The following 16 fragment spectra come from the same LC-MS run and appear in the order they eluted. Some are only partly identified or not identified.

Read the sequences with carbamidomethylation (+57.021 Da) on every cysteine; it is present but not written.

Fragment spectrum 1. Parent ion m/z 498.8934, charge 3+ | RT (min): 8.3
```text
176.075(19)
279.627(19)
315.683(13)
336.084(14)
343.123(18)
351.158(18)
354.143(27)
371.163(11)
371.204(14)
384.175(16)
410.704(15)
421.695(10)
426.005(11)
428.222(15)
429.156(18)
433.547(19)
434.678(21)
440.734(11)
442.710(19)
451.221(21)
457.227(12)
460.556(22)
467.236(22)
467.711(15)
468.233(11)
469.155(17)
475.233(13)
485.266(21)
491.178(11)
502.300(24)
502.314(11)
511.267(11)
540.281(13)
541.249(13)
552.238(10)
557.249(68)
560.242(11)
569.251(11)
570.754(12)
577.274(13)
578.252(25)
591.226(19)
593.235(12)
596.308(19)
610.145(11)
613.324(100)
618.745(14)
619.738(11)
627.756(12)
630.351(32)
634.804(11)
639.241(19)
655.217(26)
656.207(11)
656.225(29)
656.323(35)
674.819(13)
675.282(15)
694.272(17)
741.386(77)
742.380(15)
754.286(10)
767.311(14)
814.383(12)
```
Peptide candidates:
- KLEGGQQVGM[+15.9949]HS[+79.9663]K (confidence 90%)
Protein match: Serine/threonine-protein kinase Nek9 (NEK9, Q8TD19)
Fragment assignments: 655.217: y5, 754.286: y6, 485.266: b5, 613.324: b6, 741.386: b7, 557.249: y5-H3PO4, 591.226: y5-CH4SO, 578.252: y11-H3PO4^2+, 634.804: y12-H3PO4^2+, 675.282: y12-NH3^2+, 468.233: b5-NH3, 371.163: int(GGQQ)

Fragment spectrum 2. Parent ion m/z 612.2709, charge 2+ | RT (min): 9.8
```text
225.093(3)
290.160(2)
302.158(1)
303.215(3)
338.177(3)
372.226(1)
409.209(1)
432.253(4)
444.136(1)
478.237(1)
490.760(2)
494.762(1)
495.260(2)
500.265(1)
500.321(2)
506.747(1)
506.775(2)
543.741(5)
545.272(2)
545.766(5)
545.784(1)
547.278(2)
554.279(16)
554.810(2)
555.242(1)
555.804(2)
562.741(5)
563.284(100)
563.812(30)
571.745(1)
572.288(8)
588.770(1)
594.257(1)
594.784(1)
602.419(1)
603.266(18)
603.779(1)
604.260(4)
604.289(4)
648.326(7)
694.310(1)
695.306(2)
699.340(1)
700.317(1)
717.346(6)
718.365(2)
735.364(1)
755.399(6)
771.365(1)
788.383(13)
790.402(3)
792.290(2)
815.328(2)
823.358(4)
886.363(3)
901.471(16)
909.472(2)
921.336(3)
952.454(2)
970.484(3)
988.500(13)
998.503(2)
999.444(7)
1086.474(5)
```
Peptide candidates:
- HSLAS[+79.9663]TDEKR (confidence 98%)
Protein match: Prolow-density lipoprotein receptor-related protein 1 (LRP1, Q07954)
Fragment assignments: 303.215: y2, 432.253: y3, 547.278: y4, 648.326: y5, 815.328: y6, 886.363: y7, 999.444: y8, 1086.474: y9, 543.741: y9^2+, 225.093: b2, 338.177: b3, 409.209: b4, 792.290: b7, 921.336: b8, 717.346: y6-H3PO4, 788.383: y7-H3PO4, 901.471: y8-H3PO4, 988.500: y9-H3PO4, 494.762: y9-H3PO4^2+, 478.237: b5-H3PO4, 694.310: b7-H3PO4, 823.358: b8-H3PO4, 563.284: p-H3PO4^2+, 603.266: p-H2O^2+

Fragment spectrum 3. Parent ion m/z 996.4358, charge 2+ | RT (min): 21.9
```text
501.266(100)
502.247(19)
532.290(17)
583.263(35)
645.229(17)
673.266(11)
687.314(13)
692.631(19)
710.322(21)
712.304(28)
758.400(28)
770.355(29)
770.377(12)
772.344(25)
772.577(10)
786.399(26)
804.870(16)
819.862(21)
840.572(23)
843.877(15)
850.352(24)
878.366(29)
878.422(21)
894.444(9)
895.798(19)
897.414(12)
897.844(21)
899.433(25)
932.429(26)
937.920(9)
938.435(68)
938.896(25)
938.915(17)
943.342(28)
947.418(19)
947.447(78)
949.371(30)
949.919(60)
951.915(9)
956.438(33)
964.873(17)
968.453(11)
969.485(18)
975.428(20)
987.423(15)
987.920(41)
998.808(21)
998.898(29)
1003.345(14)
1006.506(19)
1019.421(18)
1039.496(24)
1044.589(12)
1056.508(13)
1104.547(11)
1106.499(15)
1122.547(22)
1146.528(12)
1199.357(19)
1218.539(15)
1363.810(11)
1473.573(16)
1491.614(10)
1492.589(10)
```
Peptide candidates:
- EEEVERPVS[+79.9663]SPGDPEQK (confidence 55%)
- EEEVERPVSS[+79.9663]PGDPEQK (confidence 35%)
The site of the modification is ambiguous.
Protein match: Zinc finger ZZ-type and EF-hand domain-containing protein 1 (ZZEF1, O43149)
Fragment assignments (first sequence): 501.266: y4, 770.377: y7, 772.344: b6, 968.453: b8, 1491.614: b13, 1122.547: y11-H3PO4, 1473.573: b13-H2O, 850.352: b15-H2O^2+, 947.447: p-H3PO4^2+, 987.423: p-H2O^2+, 987.920: p-NH3^2+

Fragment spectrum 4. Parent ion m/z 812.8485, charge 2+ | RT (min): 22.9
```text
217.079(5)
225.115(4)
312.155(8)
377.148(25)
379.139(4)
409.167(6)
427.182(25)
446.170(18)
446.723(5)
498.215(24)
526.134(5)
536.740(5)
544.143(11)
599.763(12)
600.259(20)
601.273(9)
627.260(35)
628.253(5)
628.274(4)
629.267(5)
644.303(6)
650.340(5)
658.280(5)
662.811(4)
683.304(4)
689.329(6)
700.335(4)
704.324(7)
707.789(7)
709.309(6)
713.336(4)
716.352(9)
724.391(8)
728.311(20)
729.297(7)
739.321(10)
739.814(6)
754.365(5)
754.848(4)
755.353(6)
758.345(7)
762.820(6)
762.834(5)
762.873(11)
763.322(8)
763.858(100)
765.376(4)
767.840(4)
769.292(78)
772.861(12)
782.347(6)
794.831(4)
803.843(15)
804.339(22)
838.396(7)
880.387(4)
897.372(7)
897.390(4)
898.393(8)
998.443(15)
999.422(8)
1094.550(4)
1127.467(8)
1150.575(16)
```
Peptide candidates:
- [-17.0265]-QVTDAETKPKS[+79.9663]PCT (confidence 99%)
Protein match: Mitotic checkpoint protein BUB3 (BUB3, O43684)
Fragment assignments: 377.148: y3, 544.143: y4, 769.292: y6, 897.390: y7, 998.443: y8, 1127.467: y9, 599.763: y10^2+, 707.789: y12^2+, 312.155: b3, 427.182: b4, 498.215: b5, 627.260: b6, 728.311: b7, 446.170: y4-H3PO4, 526.134: y4-H2O, 409.167: b4-H2O, 838.396: b8-H2O, 1150.575: b11-H3PO4, 704.324: b13-H3PO4^2+, 763.858: p-H3PO4^2+, 803.843: p-H2O^2+, 804.339: p-NH3^2+

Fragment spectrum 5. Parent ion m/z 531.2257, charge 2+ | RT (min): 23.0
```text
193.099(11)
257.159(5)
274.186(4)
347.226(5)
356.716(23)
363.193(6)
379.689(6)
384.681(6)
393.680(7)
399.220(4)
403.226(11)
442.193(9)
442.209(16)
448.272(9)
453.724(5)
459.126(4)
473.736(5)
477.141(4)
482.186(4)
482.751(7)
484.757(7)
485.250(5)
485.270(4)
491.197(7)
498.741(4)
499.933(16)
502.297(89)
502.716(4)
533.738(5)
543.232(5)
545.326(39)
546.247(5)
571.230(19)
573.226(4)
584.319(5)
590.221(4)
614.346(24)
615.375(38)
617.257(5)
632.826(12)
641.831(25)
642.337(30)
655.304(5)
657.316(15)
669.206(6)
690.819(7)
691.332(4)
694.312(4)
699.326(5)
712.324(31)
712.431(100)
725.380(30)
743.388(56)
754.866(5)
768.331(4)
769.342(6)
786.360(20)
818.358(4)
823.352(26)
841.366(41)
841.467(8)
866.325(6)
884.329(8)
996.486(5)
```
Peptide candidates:
- GYES[+79.9663]PTLSK (confidence 99%)
Protein match: Very large A-kinase anchor protein (CRYBG3, Q68DQ2)
Fragment assignments: 347.226: y3, 448.272: y4, 545.326: y5, 712.324: y6, 841.366: y7, 502.716: y8^2+, 614.346: y6-H3PO4, 694.312: y6-H2O, 743.388: y7-H3PO4, 823.352: y7-H2O, 453.724: y8-H3PO4^2+, 617.257: b6-H3PO4, 193.099: a2, 399.220: int(PTLS)

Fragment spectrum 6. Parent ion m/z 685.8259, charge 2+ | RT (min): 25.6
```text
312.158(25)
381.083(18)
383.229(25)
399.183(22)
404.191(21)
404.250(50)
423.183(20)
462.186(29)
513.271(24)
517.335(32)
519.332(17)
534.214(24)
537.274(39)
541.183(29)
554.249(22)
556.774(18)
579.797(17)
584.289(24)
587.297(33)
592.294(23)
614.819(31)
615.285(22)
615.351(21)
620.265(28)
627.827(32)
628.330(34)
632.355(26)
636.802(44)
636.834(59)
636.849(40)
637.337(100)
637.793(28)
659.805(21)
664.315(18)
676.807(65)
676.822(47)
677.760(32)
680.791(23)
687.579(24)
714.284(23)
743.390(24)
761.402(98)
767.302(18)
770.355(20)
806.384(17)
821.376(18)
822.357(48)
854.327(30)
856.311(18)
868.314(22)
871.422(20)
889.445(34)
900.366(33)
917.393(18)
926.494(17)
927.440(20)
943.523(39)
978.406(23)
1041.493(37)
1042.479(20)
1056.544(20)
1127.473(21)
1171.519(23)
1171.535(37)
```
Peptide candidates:
- VTES[+79.9663]IEDIKEK (confidence 98%)
Protein match: Zinc finger MYM-type protein 4 (ZMYM4, Q5VZL5)
Fragment assignments: 404.250: y3, 517.335: y4, 632.355: y5, 761.402: y6, 1041.493: y8, 854.327: b7, 743.390: y6-H2O, 943.523: y8-H3PO4, 587.297: y10-H3PO4^2+, 312.158: b3-H2O, 399.183: b4-H3PO4, 636.834: p-H3PO4^2+, 676.822: p-H2O^2+

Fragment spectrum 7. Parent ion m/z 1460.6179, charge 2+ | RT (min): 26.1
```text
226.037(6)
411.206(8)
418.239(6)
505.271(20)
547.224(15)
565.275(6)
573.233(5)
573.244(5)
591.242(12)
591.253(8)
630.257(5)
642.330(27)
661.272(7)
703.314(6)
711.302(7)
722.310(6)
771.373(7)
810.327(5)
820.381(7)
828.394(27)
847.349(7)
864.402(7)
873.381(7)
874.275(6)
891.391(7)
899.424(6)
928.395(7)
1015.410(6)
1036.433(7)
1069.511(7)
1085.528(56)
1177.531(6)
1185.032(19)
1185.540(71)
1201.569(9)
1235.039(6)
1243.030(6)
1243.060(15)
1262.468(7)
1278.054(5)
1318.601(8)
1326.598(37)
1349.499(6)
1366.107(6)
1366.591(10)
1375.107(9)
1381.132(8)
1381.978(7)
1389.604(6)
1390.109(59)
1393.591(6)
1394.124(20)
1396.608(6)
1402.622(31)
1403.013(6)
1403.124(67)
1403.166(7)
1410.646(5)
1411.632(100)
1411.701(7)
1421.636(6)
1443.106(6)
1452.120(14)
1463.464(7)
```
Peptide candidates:
- TS[+79.9663]PADHGGSVGSESGGSAVDSVAGEHSVSGR (confidence 80%)
- T[+79.9663]SPADHGGSVGSESGGSAVDSVAGEHSVSGR (confidence 10%)
The site of the modification is ambiguous.
Protein match: E3 ubiquitin-protein ligase UBR4 (UBR4, Q5T4S7)
Fragment assignments (first sequence): 418.239: y4, 505.271: y5, 642.330: y6, 771.373: y7, 828.394: y8, 899.424: y9, 1085.528: y11, 1185.032: y26^2+, 1278.054: y28^2+, 1326.598: y29^2+, 1262.468: b13, 1349.499: b14, 591.253: b6-H3PO4, 891.391: b10-H3PO4, 1411.632: p-H3PO4^2+

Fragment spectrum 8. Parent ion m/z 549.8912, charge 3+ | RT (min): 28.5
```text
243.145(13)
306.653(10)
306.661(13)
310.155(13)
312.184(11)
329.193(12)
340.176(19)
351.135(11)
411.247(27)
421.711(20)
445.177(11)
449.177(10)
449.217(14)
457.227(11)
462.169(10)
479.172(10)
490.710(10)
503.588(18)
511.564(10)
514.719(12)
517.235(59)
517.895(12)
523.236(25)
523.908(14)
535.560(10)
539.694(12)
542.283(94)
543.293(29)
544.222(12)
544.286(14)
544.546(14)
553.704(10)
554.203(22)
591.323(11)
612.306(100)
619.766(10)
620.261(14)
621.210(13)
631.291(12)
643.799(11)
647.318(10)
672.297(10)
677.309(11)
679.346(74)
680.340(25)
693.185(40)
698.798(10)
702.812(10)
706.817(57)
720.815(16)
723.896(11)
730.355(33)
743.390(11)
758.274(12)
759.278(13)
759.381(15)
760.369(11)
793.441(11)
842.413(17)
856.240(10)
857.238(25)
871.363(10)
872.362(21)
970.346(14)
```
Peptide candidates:
- HGS[+79.9663]SEDYLHMVHR (confidence 90%)
- HGSS[+79.9663]EDYLHMVHR (confidence 10%)
The site of the modification is ambiguous.
Protein match: Nipped-B-like protein (NIPBL, Q6KC79)
Fragment assignments (first sequence): 312.184: y2, 411.247: y3, 542.283: y4, 679.346: y5, 340.176: y5^2+, 643.799: y10^2+, 693.185: b6, 856.240: b7, 553.704: b9^2+, 706.817: y12-H3PO4^2+, 351.135: b4-H3PO4, 758.274: b7-H3PO4, 871.363: b8-H3PO4, 619.766: b11-H3PO4^2+, 517.235: p-H3PO4^3+, 544.222: p-NH3^3+

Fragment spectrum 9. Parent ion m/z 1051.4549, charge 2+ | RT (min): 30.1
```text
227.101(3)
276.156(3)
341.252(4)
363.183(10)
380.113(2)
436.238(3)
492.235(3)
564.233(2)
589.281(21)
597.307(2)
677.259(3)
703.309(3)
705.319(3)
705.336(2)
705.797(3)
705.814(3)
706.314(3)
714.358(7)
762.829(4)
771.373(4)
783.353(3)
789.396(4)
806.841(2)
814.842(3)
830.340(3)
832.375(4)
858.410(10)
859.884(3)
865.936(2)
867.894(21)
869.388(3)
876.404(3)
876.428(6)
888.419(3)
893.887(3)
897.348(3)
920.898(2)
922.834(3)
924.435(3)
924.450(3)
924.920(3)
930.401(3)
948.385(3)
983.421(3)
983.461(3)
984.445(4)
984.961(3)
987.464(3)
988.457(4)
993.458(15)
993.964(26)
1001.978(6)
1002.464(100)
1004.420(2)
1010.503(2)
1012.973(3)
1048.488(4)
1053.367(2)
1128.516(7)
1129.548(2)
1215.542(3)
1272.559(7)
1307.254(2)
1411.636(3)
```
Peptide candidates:
- S[+79.9663]SLPLDHGSPAQENPESEK (confidence 75%)
- SS[+79.9663]LPLDHGSPAQENPESEK (confidence 20%)
The site of the modification is ambiguous.
Protein match: DENN domain-containing protein 4C (DENND4C, Q5VZ89)
Fragment assignments (first sequence): 276.156: y2, 363.183: y3, 492.235: y4, 589.281: y5, 832.375: y7, 1128.516: y10, 1215.542: y11, 1272.559: y12, 705.319: y13^2+, 762.829: y14^2+, 867.894: y16^2+, 924.435: y17^2+, 830.340: b7, 789.396: b8-H3PO4, 876.428: b9-H3PO4, 1002.464: p-H3PO4^2+, 227.101: int(PE)

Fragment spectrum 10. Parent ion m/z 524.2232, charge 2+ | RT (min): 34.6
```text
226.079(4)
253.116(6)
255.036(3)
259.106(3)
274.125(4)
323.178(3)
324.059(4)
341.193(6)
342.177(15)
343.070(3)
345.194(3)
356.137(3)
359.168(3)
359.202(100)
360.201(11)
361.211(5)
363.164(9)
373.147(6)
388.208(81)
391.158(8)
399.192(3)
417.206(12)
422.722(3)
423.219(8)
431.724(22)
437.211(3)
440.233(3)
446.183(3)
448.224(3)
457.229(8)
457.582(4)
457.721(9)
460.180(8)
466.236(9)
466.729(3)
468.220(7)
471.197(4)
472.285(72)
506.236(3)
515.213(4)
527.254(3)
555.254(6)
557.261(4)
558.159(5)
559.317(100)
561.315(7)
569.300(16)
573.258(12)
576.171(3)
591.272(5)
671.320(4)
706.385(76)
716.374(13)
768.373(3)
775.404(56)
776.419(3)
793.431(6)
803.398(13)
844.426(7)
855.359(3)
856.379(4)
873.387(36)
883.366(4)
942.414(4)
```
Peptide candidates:
- SSS[+79.9663]FSLPSR (confidence 99%)
Protein match: Protein FAM53B (FAM53B, Q14153)
Fragment assignments: 359.202: y3, 472.285: y4, 559.317: y5, 706.385: y6, 873.387: y7, 576.171: b5, 341.193: y3-H2O, 342.177: y3-NH3, 775.404: y7-H3PO4, 388.208: y7-H3PO4^2+, 431.724: y8-H3PO4^2+, 324.059: b3-H2O, 391.158: b4-H3PO4, 558.159: b5-H2O, 591.272: b6-H3PO4, 255.036: int(SS[+79.9663])

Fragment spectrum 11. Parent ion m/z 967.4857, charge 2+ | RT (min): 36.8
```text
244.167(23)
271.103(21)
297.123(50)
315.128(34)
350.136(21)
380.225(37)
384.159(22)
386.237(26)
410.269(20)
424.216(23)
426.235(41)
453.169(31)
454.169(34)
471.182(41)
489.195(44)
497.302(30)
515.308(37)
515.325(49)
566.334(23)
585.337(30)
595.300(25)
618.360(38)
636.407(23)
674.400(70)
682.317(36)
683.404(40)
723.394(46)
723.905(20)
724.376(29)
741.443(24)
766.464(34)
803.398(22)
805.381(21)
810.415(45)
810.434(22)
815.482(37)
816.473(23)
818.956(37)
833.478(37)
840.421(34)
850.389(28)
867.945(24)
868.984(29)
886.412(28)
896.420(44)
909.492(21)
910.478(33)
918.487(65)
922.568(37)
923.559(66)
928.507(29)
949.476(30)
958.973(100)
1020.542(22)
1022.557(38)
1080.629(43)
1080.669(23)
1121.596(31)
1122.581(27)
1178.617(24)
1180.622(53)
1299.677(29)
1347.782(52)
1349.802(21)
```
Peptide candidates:
- EANSSPGLGTPLKS[+79.9663]PSLAK (confidence 80%)
- EANSSPGLGTPLKSPS[+79.9663]LAK (confidence 10%)
The site of the modification is ambiguous.
Protein match: PDZ domain-containing protein 2 (PDZD2, O15018)
Fragment assignments (first sequence): 515.325: y5, 682.317: y6, 810.415: y7, 1020.542: y9, 1121.596: y10, 1178.617: y11, 723.394: y14^2+, 315.128: b3, 489.195: b5, 497.302: y5-H2O, 922.568: y9-H3PO4, 1080.629: y11-H3PO4, 1347.782: y14-H3PO4, 674.400: y14-H3PO4^2+, 297.123: b3-H2O, 471.182: b5-H2O, 896.420: b10-H2O, 850.389: b17-NH3^2+, 918.487: p-H3PO4^2+, 958.973: p-NH3^2+, 426.235: int(PGLGT)

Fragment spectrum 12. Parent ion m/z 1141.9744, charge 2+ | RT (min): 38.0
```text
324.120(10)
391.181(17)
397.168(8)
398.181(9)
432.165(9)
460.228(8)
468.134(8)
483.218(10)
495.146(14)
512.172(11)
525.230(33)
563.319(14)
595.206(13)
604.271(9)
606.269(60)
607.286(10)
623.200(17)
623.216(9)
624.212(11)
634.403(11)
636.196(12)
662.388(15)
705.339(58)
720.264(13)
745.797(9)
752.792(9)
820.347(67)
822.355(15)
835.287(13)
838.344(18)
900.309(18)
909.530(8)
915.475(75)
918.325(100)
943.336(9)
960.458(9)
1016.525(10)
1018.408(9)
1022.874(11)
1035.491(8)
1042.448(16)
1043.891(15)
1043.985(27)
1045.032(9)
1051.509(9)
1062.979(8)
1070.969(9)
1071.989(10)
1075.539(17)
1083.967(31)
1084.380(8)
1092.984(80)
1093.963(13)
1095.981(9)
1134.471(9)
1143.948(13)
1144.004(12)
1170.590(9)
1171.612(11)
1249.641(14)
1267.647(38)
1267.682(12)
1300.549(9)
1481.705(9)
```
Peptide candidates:
- TPES[+79.9663]QPDT[+79.9663]PPGTPLVSQDEK (confidence 75%)
- T[+79.9663]PESQPDT[+79.9663]PPGTPLVSQDEK (confidence 20%)
The site of the modification is ambiguous.
Protein match: Bifunctional polynucleotide phosphatase/kinase (PNKP, Q96T60)
Fragment assignments (first sequence): 391.181: y3, 606.269: y5, 705.339: y6, 915.475: y8, 1016.525: y9, 1170.590: y11, 1267.647: y12, 495.146: b4, 623.200: b5, 720.264: b6, 835.287: b7, 1249.641: y12-H2O, 822.355: y15-NH3^2+, 1042.448: y19-H3PO4^2+, 397.168: b4-H3PO4, 525.230: b5-H3PO4, 918.325: b8-H3PO4, 595.206: a5, 1092.984: p-H3PO4^2+, 563.319: int(PPGTPL)

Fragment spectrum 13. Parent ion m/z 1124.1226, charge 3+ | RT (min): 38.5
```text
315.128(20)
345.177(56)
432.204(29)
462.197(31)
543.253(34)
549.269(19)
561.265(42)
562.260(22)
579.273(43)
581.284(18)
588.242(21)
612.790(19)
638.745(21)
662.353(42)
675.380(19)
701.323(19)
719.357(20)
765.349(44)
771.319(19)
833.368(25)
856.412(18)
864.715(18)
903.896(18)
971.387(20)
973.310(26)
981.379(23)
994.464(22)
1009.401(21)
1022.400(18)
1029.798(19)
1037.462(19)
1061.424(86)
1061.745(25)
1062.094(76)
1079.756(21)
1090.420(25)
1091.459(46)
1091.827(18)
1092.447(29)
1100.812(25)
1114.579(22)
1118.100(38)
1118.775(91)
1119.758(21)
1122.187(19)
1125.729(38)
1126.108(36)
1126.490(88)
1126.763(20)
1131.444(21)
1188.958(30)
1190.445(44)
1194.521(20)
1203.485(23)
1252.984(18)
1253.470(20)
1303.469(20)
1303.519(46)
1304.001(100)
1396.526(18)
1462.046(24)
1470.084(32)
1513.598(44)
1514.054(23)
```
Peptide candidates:
- STGVSFWTQDSDENEQEQQS[+79.9663]DTEEGSNKK (confidence 70%)
- STGVSFWTQDSDENEQEQQSDT[+79.9663]EEGSNKK (confidence 15%)
The site of the modification is ambiguous.
Fragment assignments (first sequence): 662.353: y6, 1131.444: y19^2+, 1188.958: y20^2+, 1252.984: y21^2+, 1303.519: y22^2+, 1396.526: y23^2+, 1470.084: y24^2+, 1513.598: y25^2+, 1061.424: y27^3+, 345.177: b4, 432.204: b5, 579.273: b6, 765.349: b7, 994.464: b9, 771.319: y13-H2O^2+, 561.265: b6-H2O, 1092.447: b10-NH3, 1091.459: p-H3PO4^3+, 1118.100: p-H2O^3+

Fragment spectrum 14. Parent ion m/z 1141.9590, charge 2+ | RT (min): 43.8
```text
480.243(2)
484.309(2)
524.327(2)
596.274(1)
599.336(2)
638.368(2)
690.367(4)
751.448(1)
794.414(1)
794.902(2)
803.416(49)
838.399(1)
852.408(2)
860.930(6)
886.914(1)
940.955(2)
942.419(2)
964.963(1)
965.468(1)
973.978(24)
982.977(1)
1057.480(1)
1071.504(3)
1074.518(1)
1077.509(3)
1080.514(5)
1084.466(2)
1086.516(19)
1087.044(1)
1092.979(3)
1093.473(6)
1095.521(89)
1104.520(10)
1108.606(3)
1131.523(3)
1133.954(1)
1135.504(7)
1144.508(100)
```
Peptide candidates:
- LKLEDDSEES[+79.9663]DAEFDEGFK (confidence 35%)
- LKLEDDS[+79.9663]EESDAEFDEGFK (confidence 20%)
The site of the modification is ambiguous.
Fragment assignments (first sequence): 480.243: y4, 942.419: y8, 484.309: b4, 599.336: b5, 1092.979: p-H3PO4^2+, 1093.473: p-H3PO4^2+ iso1

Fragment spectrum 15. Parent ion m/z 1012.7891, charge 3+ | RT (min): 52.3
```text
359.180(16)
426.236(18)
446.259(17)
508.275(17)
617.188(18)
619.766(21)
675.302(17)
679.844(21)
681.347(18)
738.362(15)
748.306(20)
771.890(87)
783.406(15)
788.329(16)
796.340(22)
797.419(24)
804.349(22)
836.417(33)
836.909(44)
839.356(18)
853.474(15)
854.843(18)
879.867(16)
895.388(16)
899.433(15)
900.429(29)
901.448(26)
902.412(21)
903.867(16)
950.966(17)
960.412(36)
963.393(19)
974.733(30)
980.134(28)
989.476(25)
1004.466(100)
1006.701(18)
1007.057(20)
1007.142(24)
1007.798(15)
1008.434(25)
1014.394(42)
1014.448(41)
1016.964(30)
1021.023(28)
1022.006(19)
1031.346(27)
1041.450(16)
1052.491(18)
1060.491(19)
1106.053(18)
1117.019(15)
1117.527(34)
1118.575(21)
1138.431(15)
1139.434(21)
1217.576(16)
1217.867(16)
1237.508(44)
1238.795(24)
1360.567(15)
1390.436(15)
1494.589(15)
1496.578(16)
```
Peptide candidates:
- INQQES[+79.9663]TDAAVQEPSQLISLEEENQR (confidence 70%)
- INQQEST[+79.9663]DAAVQEPSQLISLEEENQR (confidence 15%)
The site of the modification is ambiguous.
Protein match: Islet cell autoantigen 1 (ICA1, Q05084)
Fragment assignments (first sequence): 675.302: y5, 804.349: y6, 1004.466: y8, 1117.527: y9, 679.844: y11^2+, 771.890: y13^2+, 836.417: y14^2+, 900.429: y15^2+, 1021.023: y18^2+, 1138.431: b10, 1237.508: b11, 1494.589: b13, 899.433: y7-H2O, 980.134: p-H3PO4^3+, 1007.142: p-NH3^3+, 426.236: int(PSQL)

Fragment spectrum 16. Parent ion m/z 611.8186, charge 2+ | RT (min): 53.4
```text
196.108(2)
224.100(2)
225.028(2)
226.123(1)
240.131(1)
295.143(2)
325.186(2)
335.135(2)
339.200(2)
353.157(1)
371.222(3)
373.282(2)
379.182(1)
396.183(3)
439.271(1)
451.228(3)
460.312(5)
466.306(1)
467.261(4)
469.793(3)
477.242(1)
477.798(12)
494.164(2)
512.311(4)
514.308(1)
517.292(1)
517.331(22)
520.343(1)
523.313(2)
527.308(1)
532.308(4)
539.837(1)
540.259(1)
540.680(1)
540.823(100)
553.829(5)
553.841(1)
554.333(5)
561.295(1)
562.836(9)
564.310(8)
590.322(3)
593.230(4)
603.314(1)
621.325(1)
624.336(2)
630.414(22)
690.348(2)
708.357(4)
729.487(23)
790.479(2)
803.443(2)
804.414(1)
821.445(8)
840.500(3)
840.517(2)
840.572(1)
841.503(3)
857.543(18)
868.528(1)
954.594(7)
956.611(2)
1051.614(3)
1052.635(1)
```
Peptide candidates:
- TS[+79.9663]PQVLGSILK (confidence 98%)
Protein match: FMR1-interacting protein NUFIP2 (NUFIP2, Q7Z417)
Fragment assignments: 373.282: y3, 460.312: y4, 517.331: y5, 630.414: y6, 729.487: y7, 857.543: y8, 954.594: y9, 477.798: y9^2+, 561.295: y10^2+, 494.164: b4, 593.230: b5, 840.517: y8-NH3, 512.311: y10-H3PO4^2+, 396.183: b4-H3PO4, 562.836: p-H3PO4^2+, 603.314: p-NH3^2+, 325.186: int(PQV)

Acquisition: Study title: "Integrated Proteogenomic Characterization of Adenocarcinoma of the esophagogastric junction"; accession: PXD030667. Source species: Homo sapiens. Proteogenomic study of adenocarcinoma of the esophagogastric junction (AEG), profiling the proteome and phosphoproteome of tumor tissues and paired normal adjacent tissues from 103 untreated patients. Tumor versus normal differences and proteomic subtypes of tumors were examined. Digestion: trypsin. MS instrument: autoflex.